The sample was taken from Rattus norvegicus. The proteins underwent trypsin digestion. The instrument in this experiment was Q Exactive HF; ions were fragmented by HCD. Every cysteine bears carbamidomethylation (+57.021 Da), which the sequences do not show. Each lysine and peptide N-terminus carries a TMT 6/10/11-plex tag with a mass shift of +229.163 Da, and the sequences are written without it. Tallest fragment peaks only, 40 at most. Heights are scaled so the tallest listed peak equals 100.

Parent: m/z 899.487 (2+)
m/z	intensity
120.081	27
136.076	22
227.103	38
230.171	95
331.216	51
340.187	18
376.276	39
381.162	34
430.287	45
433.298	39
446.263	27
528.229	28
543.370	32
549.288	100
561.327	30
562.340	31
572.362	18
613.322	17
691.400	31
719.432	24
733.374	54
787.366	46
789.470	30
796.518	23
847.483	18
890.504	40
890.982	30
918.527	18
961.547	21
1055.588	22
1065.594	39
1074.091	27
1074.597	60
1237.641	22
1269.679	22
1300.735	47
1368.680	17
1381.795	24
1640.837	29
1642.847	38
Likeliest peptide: TVMGDFAQFVD[Dehydrated]K (high)
Chemical formula: C77[13C]8H130N16[15N]2O22S | Calculated mass: 1796.9537 Da | Protein: Albumin (Alb, P02770)
Peak assignments: 120.081 is Imm-F, 230.171 is tag ion, 331.216 is b1, 376.276 is y1, 430.287 is b2, 561.327 is b3, 572.362 is y3, 719.432 is y4, 733.374 is b5, 847.483 is y5, 890.982 is p-NH3²⁺, 918.527 is y6, 1065.594 is y7, 1237.641 is y9, 1368.680 is y10